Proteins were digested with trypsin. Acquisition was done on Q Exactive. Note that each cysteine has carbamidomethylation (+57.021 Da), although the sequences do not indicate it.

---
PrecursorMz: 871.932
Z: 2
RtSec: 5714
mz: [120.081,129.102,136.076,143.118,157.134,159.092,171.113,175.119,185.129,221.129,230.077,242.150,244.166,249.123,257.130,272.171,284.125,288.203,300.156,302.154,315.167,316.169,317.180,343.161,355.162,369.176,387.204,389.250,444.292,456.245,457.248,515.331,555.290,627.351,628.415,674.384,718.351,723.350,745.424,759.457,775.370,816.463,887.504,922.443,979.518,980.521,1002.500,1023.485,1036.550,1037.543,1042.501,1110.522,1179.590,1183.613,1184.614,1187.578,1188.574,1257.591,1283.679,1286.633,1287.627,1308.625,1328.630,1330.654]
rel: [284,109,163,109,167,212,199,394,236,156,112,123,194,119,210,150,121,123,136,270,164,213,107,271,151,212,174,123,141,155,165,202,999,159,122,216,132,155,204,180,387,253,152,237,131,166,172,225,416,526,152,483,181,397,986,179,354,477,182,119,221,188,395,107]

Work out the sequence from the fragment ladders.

Charge 2+ and m/z 871.932 put the neutral mass of the precursor at 1741.849 Da.

In the y series, reading runs from the C-terminus and begins at water plus a proton (19.018):
y1 175.119: +156.101 = R
y 555.290: +380.171 = a gap (residues unknown)
y 718.351: +163.061 = Y
y 775.370: +57.019 = G
y 922.443: +147.073 = F
y 1023.485: +101.042 = T
y 1110.522: +87.037 = S
y 1257.591: +147.069 = F
y 1328.630: +71.039 = A
MH+ - last y ion: 414.23 = a gap (residues unknown)

b-ion series, N-terminus onward, starting at 1.007 (a proton):
b2 171.113: +170.106 = possibly A + V, or G + L/I (order not shown)
b3 302.154: +131.041 = M
b 1188.574: +886.420 = a gap (residues unknown)

Across the two ladders, b 302.154 to the complement of y 1328.630: 113.08 = L/I

These singly charged ions give only part of the sequence: [170.106]MLAFSTFGY[380.171]R. I and L are not distinguished.

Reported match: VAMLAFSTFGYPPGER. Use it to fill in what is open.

170.106 Da is VA, whose residues add up to 170.106.
380.171 Da is PPGE, whose residues add up to 380.170.
Total: 1741.850 Da calculated, 1741.849 Da from the precursor.

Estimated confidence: very high
Ions assigned:
  175.119 y1
  555.290 y5
  718.351 y6
  775.370 y7
  922.443 y8
  1023.485 y9
  1110.522 y10
  1257.591 y11
  1328.630 y12
  171.113 b2
  302.154 b3
  1188.574 b11
  143.118 a2
  284.125 internal PGE
  316.169 internal AML
  387.204 internal AMLA
  120.081 F immonium
  136.076 Y immonium